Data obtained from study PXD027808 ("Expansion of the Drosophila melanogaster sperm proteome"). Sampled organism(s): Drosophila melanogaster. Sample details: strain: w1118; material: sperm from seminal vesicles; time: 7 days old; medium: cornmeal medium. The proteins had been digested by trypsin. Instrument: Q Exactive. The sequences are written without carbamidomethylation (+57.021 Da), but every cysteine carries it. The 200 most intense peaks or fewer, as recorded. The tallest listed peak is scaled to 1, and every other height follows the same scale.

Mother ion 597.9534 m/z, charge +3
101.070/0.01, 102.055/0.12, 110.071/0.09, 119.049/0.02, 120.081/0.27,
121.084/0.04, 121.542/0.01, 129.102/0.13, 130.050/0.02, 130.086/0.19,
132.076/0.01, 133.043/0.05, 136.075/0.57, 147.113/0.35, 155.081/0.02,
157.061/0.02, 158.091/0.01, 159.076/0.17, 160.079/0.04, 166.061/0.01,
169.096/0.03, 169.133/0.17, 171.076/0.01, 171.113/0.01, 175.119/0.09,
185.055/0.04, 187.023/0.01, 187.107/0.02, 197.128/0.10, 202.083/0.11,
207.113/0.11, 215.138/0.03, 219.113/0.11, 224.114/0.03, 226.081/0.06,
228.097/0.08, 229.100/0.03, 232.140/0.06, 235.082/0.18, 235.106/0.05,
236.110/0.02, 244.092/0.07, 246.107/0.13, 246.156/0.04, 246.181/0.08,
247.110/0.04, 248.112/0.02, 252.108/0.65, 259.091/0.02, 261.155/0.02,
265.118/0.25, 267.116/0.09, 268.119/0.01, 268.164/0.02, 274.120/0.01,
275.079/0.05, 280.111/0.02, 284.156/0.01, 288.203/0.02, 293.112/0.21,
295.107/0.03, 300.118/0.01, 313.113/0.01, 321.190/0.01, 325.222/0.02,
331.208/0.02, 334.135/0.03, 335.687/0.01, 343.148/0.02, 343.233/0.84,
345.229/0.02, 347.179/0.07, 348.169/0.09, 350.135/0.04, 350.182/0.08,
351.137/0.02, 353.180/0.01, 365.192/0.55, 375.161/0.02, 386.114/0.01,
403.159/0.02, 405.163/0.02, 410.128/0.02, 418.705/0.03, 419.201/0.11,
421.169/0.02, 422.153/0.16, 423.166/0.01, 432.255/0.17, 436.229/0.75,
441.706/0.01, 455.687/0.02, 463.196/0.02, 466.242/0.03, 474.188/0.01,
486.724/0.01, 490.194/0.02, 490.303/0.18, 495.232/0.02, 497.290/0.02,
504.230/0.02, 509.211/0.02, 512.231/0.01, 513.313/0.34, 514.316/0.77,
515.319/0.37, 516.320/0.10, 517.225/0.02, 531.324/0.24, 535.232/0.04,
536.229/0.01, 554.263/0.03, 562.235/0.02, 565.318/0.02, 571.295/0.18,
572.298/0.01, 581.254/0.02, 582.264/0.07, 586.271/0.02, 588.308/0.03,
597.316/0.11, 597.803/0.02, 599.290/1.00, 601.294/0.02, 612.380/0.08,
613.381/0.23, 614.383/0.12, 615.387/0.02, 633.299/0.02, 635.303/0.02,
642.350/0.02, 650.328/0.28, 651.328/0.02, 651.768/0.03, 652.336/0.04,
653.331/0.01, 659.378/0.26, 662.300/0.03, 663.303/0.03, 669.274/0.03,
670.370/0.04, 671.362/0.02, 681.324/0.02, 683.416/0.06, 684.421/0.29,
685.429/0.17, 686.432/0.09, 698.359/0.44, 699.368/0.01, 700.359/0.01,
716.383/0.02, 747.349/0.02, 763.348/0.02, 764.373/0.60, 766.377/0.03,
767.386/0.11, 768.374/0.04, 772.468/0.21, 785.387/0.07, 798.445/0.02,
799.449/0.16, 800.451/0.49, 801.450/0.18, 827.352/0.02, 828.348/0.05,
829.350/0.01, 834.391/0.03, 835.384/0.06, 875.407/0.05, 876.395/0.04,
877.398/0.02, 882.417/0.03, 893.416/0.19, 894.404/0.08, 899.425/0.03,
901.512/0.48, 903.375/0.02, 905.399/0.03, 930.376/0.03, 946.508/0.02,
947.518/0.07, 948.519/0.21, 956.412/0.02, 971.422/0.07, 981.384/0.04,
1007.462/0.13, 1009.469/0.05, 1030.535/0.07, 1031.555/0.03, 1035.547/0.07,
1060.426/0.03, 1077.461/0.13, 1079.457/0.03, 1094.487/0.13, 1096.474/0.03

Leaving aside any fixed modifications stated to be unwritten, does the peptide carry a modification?
Modifications to report: none.

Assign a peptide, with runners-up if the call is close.
NHIAYVSNENCFPVK, very high, 99%

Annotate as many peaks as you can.
mz,ion
147.113,y1
246.181,y2
343.233,y3
490.303,y4
650.328,y5
764.373,y6
893.416,y7
1007.462,y8
504.230,y8++
1094.487,y9
252.108,b2
365.192,b3
436.229,b4
698.359,b6
785.387,b7
899.425,b8
129.102,y1-H2O
130.086,y1-NH3
325.222,y3-H2O
633.299,y5-NH3
747.349,y6-NH3
875.407,y7-H2O
876.395,y7-NH3
495.232,y8-H2O++
1077.461,y9-NH3
235.082,b2-NH3
347.179,b3-H2O
348.169,b3-NH3
419.201,b4-NH3
582.264,b5-NH3
681.324,b6-NH3
767.386,b7-H2O
768.374,b7-NH3
882.417,b8-NH3
441.706,b8-NH3++
224.114,a2
169.096,internal VS-H2O
169.133,internal PV-CO
187.107,internal VS
197.128,internal PV
202.083,internal SN
207.113,internal AY-CO
226.081,internal NE-H2O
235.106,internal AY
244.092,internal NE
275.079,internal NC
102.055,imm E
110.071,imm H
120.081,imm F
133.043,imm C(cam)
136.075,imm Y
121.084,imm F isotope
236.110,internal AY isotope
651.328,y5 isotope
699.368,b6 isotope
877.398,y7-NH3 isotope

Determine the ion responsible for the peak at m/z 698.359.
m/z 698.359: b6, the first 6 residues (NHIAYV), charge 1+.

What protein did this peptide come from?
AT20528p (CG3213, A9UN17), residues 661 to 675; number of other genes with the same peptide: 1.